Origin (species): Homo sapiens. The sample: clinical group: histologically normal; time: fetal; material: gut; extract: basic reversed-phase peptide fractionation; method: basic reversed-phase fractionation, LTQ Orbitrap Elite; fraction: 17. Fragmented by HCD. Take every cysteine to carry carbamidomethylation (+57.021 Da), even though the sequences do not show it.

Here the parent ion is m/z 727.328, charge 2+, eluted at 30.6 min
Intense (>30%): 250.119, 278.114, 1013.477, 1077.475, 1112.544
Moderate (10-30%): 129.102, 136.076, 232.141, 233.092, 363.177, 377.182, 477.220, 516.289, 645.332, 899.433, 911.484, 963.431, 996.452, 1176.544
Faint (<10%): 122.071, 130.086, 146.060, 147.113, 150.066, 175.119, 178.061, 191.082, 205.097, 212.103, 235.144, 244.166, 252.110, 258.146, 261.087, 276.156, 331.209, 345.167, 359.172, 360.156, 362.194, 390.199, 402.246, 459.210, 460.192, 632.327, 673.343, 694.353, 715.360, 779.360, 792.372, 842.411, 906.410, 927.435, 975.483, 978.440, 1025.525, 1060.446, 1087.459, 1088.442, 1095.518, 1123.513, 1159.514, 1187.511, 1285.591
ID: NYVNGNM[+15.9949]ENAVGR
How sure: 99%
PTMs: oxidation on M7 | Elemental formula: C58H92N20O22S | Intensity explained: 69% | Protein: Neprilysin (MME, P08473) | Taxon: Homo sapiens | Precursor neutral mass: 1452.641 Da
Assignments: 250.12 = a2+, 1013.48 = y10-CH4SO+, 278.11 = b2+, 1077.48 = y10+, 1112.54 = y11-CH4SO+, 136.08 = immonium Y, 899.43 = y9-CH4SO+, 377.18 = b3+, 232.14 = y2+, 963.43 = y9+, 1176.54 = y11+, 516.29 = y5+, 645.33 = y6+, 1060.45 = y10-NH3+, 402.25 = y4+, 331.21 = y3+, 359.17 = b3-H2O+, 792.37 = y7+, 906.41 = y8+, 360.16 = b3-NH3+, 175.12 = y1+, 842.41 = y8-CH4SO+, 1159.51 = y11-NH3+, 261.09 = b2-NH3+